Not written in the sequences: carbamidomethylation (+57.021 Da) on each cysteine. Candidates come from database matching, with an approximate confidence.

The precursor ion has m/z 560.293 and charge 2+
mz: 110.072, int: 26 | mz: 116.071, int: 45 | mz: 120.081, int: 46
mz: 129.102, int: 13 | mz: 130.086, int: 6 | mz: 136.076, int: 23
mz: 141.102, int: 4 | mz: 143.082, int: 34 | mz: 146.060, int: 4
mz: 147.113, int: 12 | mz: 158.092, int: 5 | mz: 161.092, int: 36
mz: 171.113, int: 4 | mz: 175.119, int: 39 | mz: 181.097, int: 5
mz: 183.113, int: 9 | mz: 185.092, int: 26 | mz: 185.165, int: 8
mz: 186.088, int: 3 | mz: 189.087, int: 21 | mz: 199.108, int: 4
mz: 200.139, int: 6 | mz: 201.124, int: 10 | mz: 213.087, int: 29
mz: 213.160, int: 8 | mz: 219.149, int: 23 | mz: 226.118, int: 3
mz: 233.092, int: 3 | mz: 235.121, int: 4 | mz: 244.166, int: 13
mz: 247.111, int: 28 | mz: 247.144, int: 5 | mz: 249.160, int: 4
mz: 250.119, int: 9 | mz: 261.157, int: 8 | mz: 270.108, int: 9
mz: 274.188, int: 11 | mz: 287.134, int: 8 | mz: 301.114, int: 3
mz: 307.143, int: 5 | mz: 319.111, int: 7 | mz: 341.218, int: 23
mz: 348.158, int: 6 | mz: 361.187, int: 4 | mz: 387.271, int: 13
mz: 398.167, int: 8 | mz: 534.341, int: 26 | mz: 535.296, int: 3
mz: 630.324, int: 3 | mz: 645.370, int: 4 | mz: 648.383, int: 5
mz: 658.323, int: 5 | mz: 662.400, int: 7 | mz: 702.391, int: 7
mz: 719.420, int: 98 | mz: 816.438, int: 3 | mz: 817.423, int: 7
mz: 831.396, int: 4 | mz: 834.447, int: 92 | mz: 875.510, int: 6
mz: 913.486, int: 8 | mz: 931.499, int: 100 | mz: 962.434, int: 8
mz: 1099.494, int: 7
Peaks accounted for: 175.119 y(1) +R; 274.188 y(2) +V; 387.271 y(3) +L; 534.341 y(4) +F; 662.400 y(5) +Q; 719.420 y(6) +G; 834.447 y(7) +D; 931.499 y(8) +P; 189.087 b(2) +ST; 158.092 y(1)-NH3; 645.370 y(5)-NH3; 702.391 y(6)-NH3; 816.438 y(7)-H2O; 817.423 y(7)-NH3; 913.486 y(8)-H2O; 161.092 a(2); 171.113 internal TP-CO; 181.097 internal TP-H2O; 185.092 internal PD-CO; 185.165 internal LV-CO; 186.088 internal GQ; 199.108 internal TP; 213.087 internal PD; 213.160 internal LV; 270.108 internal PDG; 301.114 internal DGQ; 398.167 internal PDGQ; 658.323 internal PDGQFL; 120.081 immonium F
Suggested sequence: STPDGQFLVR
Chance of being right: 99%
Could also be: none close
Molecular formula: C49H78N14O16 | Calculated mass: 1118.5720 Da | Explained intensity: 62% | Cleavages seen: 8 of 9 | Observed mass: 1118.571 Da | Order taken from the database: S1-T2

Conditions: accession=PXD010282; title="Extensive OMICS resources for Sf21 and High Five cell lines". The study's record names Spodoptera frugiperda and Trichoplusia ni. Conditions of this sample: strain: Sf21; material: cells; extract: tryptic peptides, high pH reversed-phase prefractionated; method: MaxQuant Andromeda peak list, HCD FTMS. Peptides were produced with trypsin as the protease. Fragments with a clear isotope pattern were recalculated as singly charged ions.